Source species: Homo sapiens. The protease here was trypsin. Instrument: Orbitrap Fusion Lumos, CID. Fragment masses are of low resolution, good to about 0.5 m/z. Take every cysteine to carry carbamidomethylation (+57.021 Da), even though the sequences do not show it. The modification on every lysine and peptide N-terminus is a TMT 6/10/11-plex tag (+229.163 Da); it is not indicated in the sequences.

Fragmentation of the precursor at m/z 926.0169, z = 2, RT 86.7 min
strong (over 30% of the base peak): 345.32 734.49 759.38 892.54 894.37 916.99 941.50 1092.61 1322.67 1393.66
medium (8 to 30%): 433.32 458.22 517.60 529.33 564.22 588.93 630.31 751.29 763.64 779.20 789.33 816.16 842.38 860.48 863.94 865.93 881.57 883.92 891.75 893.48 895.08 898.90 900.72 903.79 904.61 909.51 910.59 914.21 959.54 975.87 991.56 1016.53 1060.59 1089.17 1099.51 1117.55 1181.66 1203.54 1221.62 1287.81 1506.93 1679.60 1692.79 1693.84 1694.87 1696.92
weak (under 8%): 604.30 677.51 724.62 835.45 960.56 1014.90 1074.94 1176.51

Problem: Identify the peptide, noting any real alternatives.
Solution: DIATETVGTGIMGK 99%

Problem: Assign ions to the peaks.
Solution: 345.32 is b1, 433.32 is y2, 458.22 is b2, 529.33 is b3, 564.22 is y3, 630.31 is b4, 677.51 is y4, 734.49 is y5, 759.38 is b5, 835.45 is y6, 842.38 is b6-H2O, 860.48 is b6, 892.54 is y7, 893.48 is y7 iso1, 916.99 is p-H2O++, 941.50 is b7-H2O, 959.54 is b7, 960.56 is b7 iso1, 991.56 is y8, 1016.53 is b8, 1092.61 is y9, 1099.51 is b9-H2O, 1117.55 is b9, 1221.62 is y10, 1287.81 is b11, 1322.67 is y11, 1393.66 is y12, 1506.93 is y13

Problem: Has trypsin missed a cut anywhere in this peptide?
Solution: None present.